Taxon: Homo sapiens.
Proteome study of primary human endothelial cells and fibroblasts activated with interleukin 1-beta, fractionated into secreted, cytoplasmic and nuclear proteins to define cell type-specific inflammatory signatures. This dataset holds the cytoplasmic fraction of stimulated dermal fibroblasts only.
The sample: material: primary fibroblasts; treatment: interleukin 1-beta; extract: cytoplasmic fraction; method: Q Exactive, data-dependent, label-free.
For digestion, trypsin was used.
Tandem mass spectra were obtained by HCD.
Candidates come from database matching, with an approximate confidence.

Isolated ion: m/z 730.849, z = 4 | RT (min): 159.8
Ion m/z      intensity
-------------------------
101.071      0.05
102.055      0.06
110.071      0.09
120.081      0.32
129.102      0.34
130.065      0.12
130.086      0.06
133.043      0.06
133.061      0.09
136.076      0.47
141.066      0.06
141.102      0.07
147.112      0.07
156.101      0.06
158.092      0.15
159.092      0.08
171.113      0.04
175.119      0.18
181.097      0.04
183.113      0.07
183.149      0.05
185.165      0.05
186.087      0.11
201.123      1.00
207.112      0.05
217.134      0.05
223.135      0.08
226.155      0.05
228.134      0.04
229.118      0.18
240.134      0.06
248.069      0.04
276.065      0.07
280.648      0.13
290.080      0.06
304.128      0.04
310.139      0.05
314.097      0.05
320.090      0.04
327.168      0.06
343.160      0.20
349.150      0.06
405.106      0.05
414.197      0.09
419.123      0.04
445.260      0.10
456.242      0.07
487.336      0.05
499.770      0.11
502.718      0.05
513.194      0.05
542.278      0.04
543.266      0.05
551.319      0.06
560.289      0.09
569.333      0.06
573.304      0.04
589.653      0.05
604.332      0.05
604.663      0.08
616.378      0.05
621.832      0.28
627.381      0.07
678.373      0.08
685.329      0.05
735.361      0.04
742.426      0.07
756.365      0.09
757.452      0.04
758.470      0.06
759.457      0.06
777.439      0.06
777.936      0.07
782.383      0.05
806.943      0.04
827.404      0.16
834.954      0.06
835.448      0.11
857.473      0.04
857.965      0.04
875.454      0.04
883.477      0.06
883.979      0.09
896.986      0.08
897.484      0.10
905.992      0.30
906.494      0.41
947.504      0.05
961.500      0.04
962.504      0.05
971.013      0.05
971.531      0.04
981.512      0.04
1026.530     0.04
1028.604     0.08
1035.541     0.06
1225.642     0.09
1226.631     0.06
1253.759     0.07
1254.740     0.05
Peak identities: 102.055 -> imm E, 120.081 -> imm F, 133.043 -> imm C(cam), 136.076 -> imm Y, 158.092 -> y1-NH3, 175.119 -> y1, 186.087 -> internal NA, 201.123 -> a2, 223.135 -> y3 2+, 228.134 -> internal IN, 229.118 -> b2, 248.069 -> internal N(deam)C(cam)-CO, 276.065 -> internal N(deam)C(cam), 280.648 -> y4 2+, 290.080 -> internal C(cam)E, 343.160 -> b3, 349.150 -> internal NAY, 405.106 -> internal N(deam)C(cam)E, 414.197 -> b4, 419.123 -> internal C(cam)EE, 445.260 -> y3, 456.242 -> internal PTEK, 499.770 -> y8 2+, 542.278 -> y4-H2O, 543.266 -> y4-NH3, 560.289 -> y4, 573.304 -> y9 2+, 604.332 -> y15 3+, 604.663 -> y15 3+ 13C, 621.832 -> y10 2+, 678.373 -> y11 2+, 742.426 -> y12 2+, 806.943 -> y13 2+, 857.473 -> y14 2+, 883.477 -> y7-H2O, 896.986 -> y15-H2O 2+, 897.484 -> y15-NH3 2+, 905.992 -> y15 2+, 906.494 -> y15 2+ 13C, 961.500 -> y16-H2O 2+, 981.512 -> y8-NH3, 1026.530 -> y17-NH3 2+
Ranking:
1. DINAYN(deam)C(cam)EEPTEKLPFPIIDDRNR, probability 0.90
2. DINAYNC(cam)EEPTEKLPFPIIDDRNR selected as M+1, probability 0.05
Molecular formula: C126H194N34O44S
Calculated monoisotopic mass: 2919.3709 Da
Intensity explained: 59%
Protein's organism: Homo sapiens
Precursor neutral mass: 2919.367 Da